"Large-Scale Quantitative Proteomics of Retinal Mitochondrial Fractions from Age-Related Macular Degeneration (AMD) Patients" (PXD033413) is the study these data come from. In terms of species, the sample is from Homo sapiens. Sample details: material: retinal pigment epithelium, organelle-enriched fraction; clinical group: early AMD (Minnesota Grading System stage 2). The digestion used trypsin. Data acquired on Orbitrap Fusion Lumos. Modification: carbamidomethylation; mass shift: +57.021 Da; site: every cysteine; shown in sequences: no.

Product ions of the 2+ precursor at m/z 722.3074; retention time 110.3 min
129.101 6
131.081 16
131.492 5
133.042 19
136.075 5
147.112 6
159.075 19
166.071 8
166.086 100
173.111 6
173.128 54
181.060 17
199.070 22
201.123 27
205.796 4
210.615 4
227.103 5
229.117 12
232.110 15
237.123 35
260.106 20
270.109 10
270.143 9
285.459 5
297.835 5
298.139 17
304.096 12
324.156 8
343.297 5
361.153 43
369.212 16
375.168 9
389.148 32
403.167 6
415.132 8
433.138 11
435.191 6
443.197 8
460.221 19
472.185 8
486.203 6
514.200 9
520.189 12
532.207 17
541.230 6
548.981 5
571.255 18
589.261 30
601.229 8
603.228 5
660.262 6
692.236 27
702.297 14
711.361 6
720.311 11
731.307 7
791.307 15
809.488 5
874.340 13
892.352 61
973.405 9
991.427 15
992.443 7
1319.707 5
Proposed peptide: TVCVEMGDVESAF - 99%
Mods: only the fixed ones
Intensity explained: 64%
Bonds covered: 9 of 12
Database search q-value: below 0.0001
Interpreted peaks:
SA-CO internal: 131.081
immonium C(cam): 133.042
SA internal: 159.075
y1: 166.086
a2: 173.128
b2: 201.123
VE internal: 229.117
VC-CO internal: 232.110
y2: 237.123
VC internal: 260.106
MGD internal: 304.096
y3: 324.156
b3: 361.153
CVE internal: 389.148
EMGD internal: 433.138
b4: 460.221
CVEM internal: 520.189
b5-H2O: 571.255
b5: 589.261
b6-H2O: 702.297
b8-H2O: 874.340
b8: 892.352
b9-H2O: 973.405
b9: 991.427